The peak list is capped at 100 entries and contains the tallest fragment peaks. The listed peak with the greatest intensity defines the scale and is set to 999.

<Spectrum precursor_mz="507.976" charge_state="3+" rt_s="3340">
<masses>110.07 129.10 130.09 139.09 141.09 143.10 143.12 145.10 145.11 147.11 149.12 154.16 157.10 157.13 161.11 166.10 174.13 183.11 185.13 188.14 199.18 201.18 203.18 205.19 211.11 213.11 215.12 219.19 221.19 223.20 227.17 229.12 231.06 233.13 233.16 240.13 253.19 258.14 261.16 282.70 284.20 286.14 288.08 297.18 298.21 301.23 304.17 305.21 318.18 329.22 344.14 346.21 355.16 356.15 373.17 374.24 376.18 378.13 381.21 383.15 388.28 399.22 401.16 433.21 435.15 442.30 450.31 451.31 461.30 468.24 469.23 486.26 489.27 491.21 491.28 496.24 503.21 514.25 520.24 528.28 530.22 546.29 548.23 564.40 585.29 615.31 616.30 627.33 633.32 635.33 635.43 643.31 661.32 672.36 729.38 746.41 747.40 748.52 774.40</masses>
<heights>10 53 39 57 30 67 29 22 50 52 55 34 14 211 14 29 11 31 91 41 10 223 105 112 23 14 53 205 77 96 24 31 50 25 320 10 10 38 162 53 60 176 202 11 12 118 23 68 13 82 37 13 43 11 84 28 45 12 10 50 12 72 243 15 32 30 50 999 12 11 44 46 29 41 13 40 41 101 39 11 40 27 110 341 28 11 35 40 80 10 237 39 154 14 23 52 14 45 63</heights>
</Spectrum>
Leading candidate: IFIDDGLLALK(+304.21)
Estimated confidence: 0.99
Modified residues: an iTRAQ 8-plex tag on K11; Theoretical neutral mass: 1520.9121 Da; Share of listed intensity explained: 50%; Observed mass: 1520.906 Da; Order not fixed by the main ion series: I1-F2, D5-G6
Marked peaks:
233.16 → a2
261.16 → b2
282.70 → y2++
284.20 → int GLL
286.14 → int DGL
288.08 → int DDG
344.14 → int IDD
374.24 → b3
376.18 → int FID
399.22 → int DGLL
401.16 → int IDDG
451.31 → y1
489.27 → b4
491.21 → int FIDD
564.40 → y2
633.32 → a6
635.43 → y3
643.31 → b6-H2O
661.32 → b6
746.41 → a7
748.52 → y4
774.40 → b7

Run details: Biological source: Ctenopharyngodon idella. The protease used was trypsin. Spectra from Q Exactive.